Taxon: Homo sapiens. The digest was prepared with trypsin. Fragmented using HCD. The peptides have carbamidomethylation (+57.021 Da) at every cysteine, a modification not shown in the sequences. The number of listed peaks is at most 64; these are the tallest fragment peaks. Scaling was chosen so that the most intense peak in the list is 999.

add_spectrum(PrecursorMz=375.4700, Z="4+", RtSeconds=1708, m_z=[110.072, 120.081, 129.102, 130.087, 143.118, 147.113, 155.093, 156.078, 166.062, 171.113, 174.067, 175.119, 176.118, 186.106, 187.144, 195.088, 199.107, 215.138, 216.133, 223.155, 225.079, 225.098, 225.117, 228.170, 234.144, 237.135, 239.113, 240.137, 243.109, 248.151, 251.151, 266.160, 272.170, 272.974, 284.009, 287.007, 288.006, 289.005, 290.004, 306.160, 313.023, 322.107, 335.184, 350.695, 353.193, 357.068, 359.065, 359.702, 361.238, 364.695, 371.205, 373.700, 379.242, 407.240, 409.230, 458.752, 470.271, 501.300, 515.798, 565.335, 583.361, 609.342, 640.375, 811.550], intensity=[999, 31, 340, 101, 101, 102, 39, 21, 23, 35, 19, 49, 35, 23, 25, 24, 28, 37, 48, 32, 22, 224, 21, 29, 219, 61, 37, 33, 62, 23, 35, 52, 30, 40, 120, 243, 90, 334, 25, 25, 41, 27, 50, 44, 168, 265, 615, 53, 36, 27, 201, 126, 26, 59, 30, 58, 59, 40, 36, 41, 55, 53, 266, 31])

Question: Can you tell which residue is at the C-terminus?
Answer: Lysine, symbol K.

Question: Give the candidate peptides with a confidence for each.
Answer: HKLQ[Deamidated]THIGLVHSK - 0.85

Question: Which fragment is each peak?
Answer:
  110.072 Imm-H
  129.102 y(1)-H2O
  130.087 y(1)-NH3
  143.118 IG-CO internal
  147.113 y(1)
  171.113 IG internal
  186.106 y(3)²⁺
  216.133 y(2)-H2O
  223.155 HI-CO internal
  225.098 HS internal
  234.144 y(2)
  237.135 VH internal
  239.113 TH internal
  248.151 b(2)-H2O
  251.151 HI internal
  266.160 b(2)
  353.193 y(3)-H2O
  361.238 b(3)-H2O
  364.695 b(6)-H2O²⁺
  371.205 y(3)
  373.700 b(6)²⁺
  379.242 b(3)
  407.240 GLVH internal
  458.752 b(8)²⁺
  470.271 y(4)
  565.335 y(5)-H2O
  583.361 y(5)
  609.342 b(5)
  640.375 y(6)

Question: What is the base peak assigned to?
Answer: The ion observed at m/z 110.072 is Imm-H. It represents the immonium ion of histidine.

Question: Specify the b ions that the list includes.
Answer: b2, b3, b5, b6 and b8.

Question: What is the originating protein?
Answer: Leucine-rich repeat-containing protein 42 (LRRC42, Q9Y546), residues 278 to 290.

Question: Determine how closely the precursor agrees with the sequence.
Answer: The expected m/z is 375.4677, making the error +6.2 ppm.